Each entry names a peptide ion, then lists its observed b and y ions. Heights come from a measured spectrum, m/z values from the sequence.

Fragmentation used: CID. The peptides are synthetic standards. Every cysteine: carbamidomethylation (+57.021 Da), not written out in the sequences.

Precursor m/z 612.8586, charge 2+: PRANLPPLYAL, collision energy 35
203.139/2.0 "y2"
366.202/3.0 "y3"
373.719/2.0 "b7++"
430.261/9.0 "b8++"
511.793/44.0 "b9++"
547.311/100.0 "b10++"
552.325/22.0 "b5"
576.339/3.0 "y5"
649.378/3.0 "b6"
673.392/21.0 "y6"
786.476/1.0 "y7"
859.515/17.0 "b8"
1022.578/8.0 "b9"

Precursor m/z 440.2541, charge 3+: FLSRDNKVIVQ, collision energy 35
147.076/6.0 "y1"
246.145/3.0 "y2"
261.160/15.0 "b2"
310.164/2.0 "b5++"
359.229/1.0 "y3"
431.233/9.0 "b7++"
480.767/5.0 "b8++"
486.285/2.0 "y8++"
504.293/3.0 "b4"
529.801/100.0 "y9++"
537.309/14.0 "b9++"
586.343/20.0 "y10++"
586.392/40.0 "y5"
619.320/6.0 "b5"
733.363/1.0 "b6"

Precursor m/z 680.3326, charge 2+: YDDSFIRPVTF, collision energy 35
267.134/26.0 "y2"
279.098/10.0 "b2"
366.202/1.0 "y3"
394.124/11.0 "b3"
440.258/3.0 "y7++"
463.255/66.0 "y4"
481.157/10.0 "b4"
497.735/3.0 "b8++"
541.287/9.0 "y9++"
547.269/5.0 "b9++"
597.793/91.0 "b10++"
598.801/2.0 "y10++"
619.356/100.0 "y5"
628.225/27.0 "b5"
732.440/67.0 "y6"
741.309/30.0 "b6"
879.509/24.0 "y7"
897.410/89.0 "b7"
966.541/10.0 "y8"
994.463/1.0 "b8"
1081.568/20.0 "y9"
1093.531/32.0 "b9"
1194.579/10.0 "b10"
1196.595/2.0 "y10"

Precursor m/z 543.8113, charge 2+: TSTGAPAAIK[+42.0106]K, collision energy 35
189.087/3.0 "b2"
317.218/11.0 "y2"
335.218/5.0 "y6++"
347.156/2.0 "b4"
418.193/24.0 "b5"
430.302/3.0 "y3"
449.771/33.0 "y9++"
493.287/2.0 "y10++"
501.340/3.0 "y4"
586.283/1.0 "b7"
657.320/1.0 "b8"
669.429/100.0 "y6"
740.466/6.0 "y7"
770.404/5.0 "b9"
797.488/18.0 "y8"
898.536/15.0 "y9"
940.510/9.0 "b10"

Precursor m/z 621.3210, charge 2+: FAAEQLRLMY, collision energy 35
182.081/5.2 "y1"
219.113/7.2 "b2"
290.150/5.2 "b3"
313.122/13.4 "y2"
408.722/6.2 "b7++"
419.193/8.2 "b4"
426.206/8.2 "y3"
465.264/49.5 "b8++"
476.750/2.1 "y7++"
512.268/9.3 "y8++"
530.784/100.0 "b9++"
547.251/11.3 "b5"
582.307/35.1 "y4"
660.335/13.4 "b6"
695.391/21.7 "y5"
816.436/40.2 "b7"
823.449/23.7 "y6"
929.520/63.9 "b8"
952.492/14.4 "y7"
1023.529/25.8 "y8"
1060.561/45.4 "b9"
1094.566/2.1 "y9"

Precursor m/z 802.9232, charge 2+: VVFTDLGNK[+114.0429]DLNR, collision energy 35
289.162/6.0 "y2"
346.213/8.0 "b3"
402.246/16.0 "y3"
447.260/4.0 "b4"
465.741/2.0 "y7++"
517.273/27.0 "y4"
522.283/6.0 "y8++"
544.790/2.0 "b9++"
562.287/9.0 "b5"
579.797/5.0 "y9++"
602.304/1.0 "b10++"
630.321/21.0 "y10++"
658.846/2.0 "b11++"
675.371/13.0 "b6"
703.855/100.0 "y11++"
715.867/2.0 "b12++"
732.393/5.0 "b7"
753.389/7.0 "y12++"
759.411/18.0 "y5"
846.436/4.0 "b8"
873.454/21.0 "y6"
930.475/74.0 "y7"
1043.559/33.0 "y8"
1088.573/9.0 "b9"
1158.586/21.0 "y9"
1203.600/8.0 "b10"
1259.634/13.0 "y10"
1316.684/6.0 "b11"
1406.702/10.0 "y11"
1430.727/5.0 "b12"

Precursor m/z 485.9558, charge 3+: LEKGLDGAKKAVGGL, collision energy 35
189.123/2.0 "y2"
243.134/11.0 "b2"
246.145/2.0 "y3"
336.724/3.0 "y7++"
345.213/1.0 "y4"
371.229/1.0 "b3"
372.242/2.0 "y8++"
392.714/2.0 "b8++"
400.753/100.0 "y9++"
428.250/4.0 "b4"
456.761/4.0 "b9++"
458.267/5.0 "y10++"
514.809/3.0 "y11++"
520.809/2.0 "b10++"
541.334/6.0 "b5"
543.319/32.0 "y12++"
544.345/33.0 "y6"
556.327/3.0 "b11++"
605.861/7.0 "b12++"
607.367/99.0 "y13++"
634.372/10.0 "b13++"
656.361/28.0 "b6"
662.883/22.0 "b14++"
671.888/27.0 "y14++"
672.440/32.0 "y7"
784.420/2.0 "b8"
800.499/4.0 "y9"

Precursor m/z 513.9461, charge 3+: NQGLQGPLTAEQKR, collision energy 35
243.109/9.0 "b2"
300.130/2.0 "b3"
413.214/3.0 "b4"
431.272/1.0 "y3"
471.772/1.0 "y8++"
500.283/17.0 "y9++"
541.273/1.0 "b5"
564.312/16.0 "y10++"
620.854/8.0 "y11++"
649.365/100.0 "y12++"

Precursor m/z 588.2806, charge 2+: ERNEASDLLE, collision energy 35
261.145/13.0 "y2"
286.151/2.0 "b2"
374.229/2.0 "y3"
400.194/2.0 "b3"
401.670/1.0 "b7++"
458.212/21.0 "b8++"
489.255/4.0 "y4"
514.754/100.0 "b9++"
523.759/6.0 "y9++"
529.237/3.0 "b4"
576.288/5.0 "y5"
600.274/7.0 "b5"
647.325/2.0 "y6"
687.306/6.0 "b6"
776.367/1.0 "y7"
802.333/6.0 "b7"
890.410/2.0 "y8"
915.417/39.0 "b8"
1028.501/34.0 "b9"

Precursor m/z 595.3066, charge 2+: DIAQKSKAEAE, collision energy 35
219.098/18.6 "y2"
229.118/32.6 "b2"
300.155/14.0 "b3"
317.656/4.7 "y6++"
419.177/7.0 "y4"
421.740/2.3 "b8++"
428.214/14.0 "b4"
445.733/7.0 "y8++"
481.251/100.0 "y9++"
486.261/18.6 "b9++"
521.780/83.7 "b10++"
537.793/93.0 "y10++"
547.272/25.6 "y5"
556.309/9.3 "b5"
634.304/60.4 "y6"
643.341/11.6 "b6"
762.399/65.1 "y7"
771.436/20.9 "b7"
842.473/11.6 "b8"
890.458/14.0 "y8"
961.495/32.6 "y9"
971.516/27.9 "b9"
1042.553/7.0 "b10"

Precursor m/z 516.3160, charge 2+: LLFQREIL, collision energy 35
227.175/22.8 "b2"
245.186/5.4 "y2"
329.698/4.3 "y5++"
374.244/5.4 "b3"
394.227/14.1 "b6++"
403.232/32.6 "y6++"
450.769/100.0 "b7++"
459.774/9.8 "y7++"
502.302/5.4 "b4"
530.330/8.7 "y4"
658.388/16.3 "y5"
787.446/30.4 "b6"
805.457/70.7 "y6"
900.530/26.1 "b7"
918.541/2.2 "y7"

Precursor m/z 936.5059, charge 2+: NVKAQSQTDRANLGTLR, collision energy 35
389.251/2.0 "y3"
413.251/7.0 "b4"
446.272/7.0 "y4"
450.772/2.0 "y8++"
541.309/4.0 "b5"
559.356/8.0 "y5"
600.310/1.0 "b11++"
622.839/2.0 "y11++"
628.341/4.0 "b6"
657.331/4.0 "b12++"
666.355/2.0 "y12++"
673.399/10.0 "y6"
713.873/1.0 "b13++"
742.384/4.0 "b14++"
744.436/46.0 "y7"
756.400/5.0 "b7"
765.903/10.0 "y14++"
829.950/9.0 "y15++"
849.450/10.0 "b16++"
857.448/1.0 "b8"
879.484/6.0 "y16++"
900.537/100.0 "y8"
972.474/52.0 "b9"
1015.564/3.0 "y9"
1128.576/7.0 "b10"
1199.613/3.0 "b11"
1313.656/10.0 "b12"
1426.740/10.0 "b13"
1483.761/3.0 "b14"
1530.798/1.0 "y14"
1584.809/3.0 "b15"
1697.893/19.0 "b16"

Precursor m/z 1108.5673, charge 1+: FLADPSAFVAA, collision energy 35
447.224/1.0 "b4"
544.277/1.0 "b5"
631.309/5.0 "b6"
662.351/25.0 "y7"
702.346/19.0 "b7"
777.378/3.0 "y8"
848.415/4.0 "y9"
849.414/38.0 "b8"
948.483/100.0 "b9"
1019.520/71.0 "b10"

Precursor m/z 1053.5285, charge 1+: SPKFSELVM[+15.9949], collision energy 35
460.255/5.0 "b4"
547.287/3.0 "b5"
676.330/13.0 "b6"
741.349/4.0 "y6"
789.414/34.0 "b7"
869.444/25.0 "y7"
888.483/100.0 "b8"